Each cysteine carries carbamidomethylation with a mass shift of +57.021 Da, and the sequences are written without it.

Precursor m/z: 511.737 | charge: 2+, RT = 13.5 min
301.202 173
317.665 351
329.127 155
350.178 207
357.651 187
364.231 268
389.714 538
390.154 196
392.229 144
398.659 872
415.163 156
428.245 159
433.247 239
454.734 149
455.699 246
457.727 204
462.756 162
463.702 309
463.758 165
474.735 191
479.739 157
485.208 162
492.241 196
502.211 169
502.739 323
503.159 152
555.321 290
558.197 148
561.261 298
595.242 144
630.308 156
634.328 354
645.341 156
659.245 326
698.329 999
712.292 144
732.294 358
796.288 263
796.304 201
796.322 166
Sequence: LLHS(ph)PM(ox)TK
Conf.: highly likely
PTMs: phosphorylation on S4 and oxidation on M6
Formula: C41H72N11O15PS
Intensity explained: 37%
Bond coverage: 3 of 7
Protein: Guanine nucleotide-binding protein-like 3-like protein (GNL3L, Q9NVN8)
Position in protein: 462-469
Protein's organism: Homo sapiens
Measured neutral mass: 1021.459 Da
Order not shown by the fragments: P5-K8
Annotation: [(492.24, "y4"), (659.25, "y5 +S(ph)"), (796.30, "y6 +H"), (398.66, "y6^2"), (364.23, "b3 +LLH"), (561.26, "y5-H3PO4"), (698.33, "y6-H3PO4"), (462.76, "precursor-H3PO4^2"), (479.74, "precursor-CH4SO^2"), (502.74, "precursor-H2O^2")]

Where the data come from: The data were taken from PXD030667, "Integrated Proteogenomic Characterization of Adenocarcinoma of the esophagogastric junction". Sample from Homo sapiens. For digestion, trypsin was used. Acquisition instrument: autoflex.